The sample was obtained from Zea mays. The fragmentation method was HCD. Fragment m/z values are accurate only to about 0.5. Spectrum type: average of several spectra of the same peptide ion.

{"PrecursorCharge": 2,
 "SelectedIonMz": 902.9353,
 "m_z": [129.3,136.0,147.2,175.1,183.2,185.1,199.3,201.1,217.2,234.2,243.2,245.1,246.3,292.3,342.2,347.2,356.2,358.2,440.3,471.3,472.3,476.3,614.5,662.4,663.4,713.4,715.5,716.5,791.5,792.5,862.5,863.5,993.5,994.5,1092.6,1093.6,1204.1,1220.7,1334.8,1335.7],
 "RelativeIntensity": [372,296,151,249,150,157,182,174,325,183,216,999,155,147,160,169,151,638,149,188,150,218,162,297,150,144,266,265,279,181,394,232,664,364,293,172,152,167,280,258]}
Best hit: DEIINQVMAEGEELSK
Posterior probability: 99%
Modifications: none | Formula: C75H125N19O30S | Share of listed intensity explained: 72% | Backbone bonds with an ion: 13 of 15
What each peak is: 245.1 b2; 993.5 y9; 358.2 b3; 862.5 y8; 129.3 y1-H2O; 994.5 y9 13C; 217.2 a2; 662.4 y6; 1092.6 y10; 1334.8 y12; 791.5 y7; 715.5 y13-H2O^2; 1335.7 y12 13C; 863.5 y8 13C; 476.3 y4; 471.3 b4; 234.2 y2; 792.5 y7 13C; 1093.6 y10 13C; 347.2 y3; 1220.7 y11; 147.2 y1; 663.4 y6 13C; 713.4 b6